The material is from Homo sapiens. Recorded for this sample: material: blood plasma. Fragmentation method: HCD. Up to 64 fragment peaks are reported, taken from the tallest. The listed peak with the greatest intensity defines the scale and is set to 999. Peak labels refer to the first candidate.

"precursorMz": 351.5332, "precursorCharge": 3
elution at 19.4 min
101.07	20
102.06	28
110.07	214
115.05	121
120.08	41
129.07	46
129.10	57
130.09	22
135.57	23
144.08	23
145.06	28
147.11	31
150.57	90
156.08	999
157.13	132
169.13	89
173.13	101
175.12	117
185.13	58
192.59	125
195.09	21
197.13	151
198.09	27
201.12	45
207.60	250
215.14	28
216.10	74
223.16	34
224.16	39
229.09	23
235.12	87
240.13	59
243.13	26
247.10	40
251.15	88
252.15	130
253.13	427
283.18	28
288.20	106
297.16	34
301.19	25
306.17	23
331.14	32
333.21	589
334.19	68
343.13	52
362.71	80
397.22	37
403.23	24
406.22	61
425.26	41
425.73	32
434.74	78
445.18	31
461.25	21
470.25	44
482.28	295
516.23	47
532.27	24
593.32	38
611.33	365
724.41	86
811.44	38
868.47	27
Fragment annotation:
- 175.12: y1 +R
- 288.20: y2 +L
- 425.26: y3 +H
- 482.28: y4 +G
- 611.33: y5 +E
- 306.17: y5++
- 724.41: y6 +L
- 362.71: y6++
- 811.44: y7 +S
- 406.22: y7++
- 868.47: y8 +G
- 434.74: y8++
- 470.25: y9++ +A
- 185.13: b2 +IA
- 593.32: y5-H2O
- 297.16: y5-H2O++
- 397.22: y7-H2O++
- 425.73: y8-H2O++
- 461.25: y9-H2O++
- 157.13: a2
- 198.09: int AGS-H2O
- 216.10: int AGS
- 102.06: Imm-E
- 110.07: Imm-H
Peptide call: IAGSLEGHLR, probability 0.99
Mods: none | Molecular formula: C45H77N15O14 | Theoretical neutral mass: 1051.5774 Da | Precursor error: +0.3 ppm | Matched intensity: 33% | Source protein: Apolipoprotein B-100 (APOB, P04114) | Species: Homo sapiens | Precursor neutral mass: 1051.578 Da | Order not fixed by the main ion series: none